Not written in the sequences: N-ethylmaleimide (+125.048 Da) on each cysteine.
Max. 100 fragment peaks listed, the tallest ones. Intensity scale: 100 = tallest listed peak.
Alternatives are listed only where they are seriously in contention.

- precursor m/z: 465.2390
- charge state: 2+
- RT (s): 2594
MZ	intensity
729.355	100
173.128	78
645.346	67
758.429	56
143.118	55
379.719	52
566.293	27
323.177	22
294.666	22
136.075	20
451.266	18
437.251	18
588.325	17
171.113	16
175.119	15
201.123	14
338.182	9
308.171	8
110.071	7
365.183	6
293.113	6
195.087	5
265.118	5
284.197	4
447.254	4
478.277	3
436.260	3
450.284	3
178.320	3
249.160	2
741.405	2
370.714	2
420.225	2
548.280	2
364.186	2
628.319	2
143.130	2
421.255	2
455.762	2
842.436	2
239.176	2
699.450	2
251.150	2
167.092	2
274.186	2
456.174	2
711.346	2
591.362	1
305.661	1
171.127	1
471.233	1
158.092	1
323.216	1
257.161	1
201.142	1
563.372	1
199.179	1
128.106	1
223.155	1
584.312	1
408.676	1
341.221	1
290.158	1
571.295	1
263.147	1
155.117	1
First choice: SLYEYVR, probability 0.99
Mods: none
Precursor error: -2.1 ppm
Matched intensity: 42%
Annotated peaks: 136.075 = Y immonium | 158.092 = y1-NH3 | 173.128 = a2 | 175.119 = y1 | 201.123 = b2 | 257.161 = y2-NH3 | 265.118 = int. YE-CO | 274.186 = y2 | 293.113 = int. YE | 364.186 = b3 | 365.183 = y5++ | 420.225 = y3-NH3 | 437.251 = y3 | 456.174 = int. YEY | 548.280 = y4-H2O | 566.293 = y4 | 711.346 = y5-H2O | 729.355 = y5 | 842.436 = y6

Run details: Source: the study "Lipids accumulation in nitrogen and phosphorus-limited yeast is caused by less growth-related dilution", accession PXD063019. Organisms in this study: Yarrowia lipolytica and Rhodotorula toruloides. Recorded for this sample: strain: IFO0880; material: cells; method: label-free data-dependent acquisition, Orbitrap Fusion Lumos. The digest was prepared with trypsin. Fragmentation: HCD.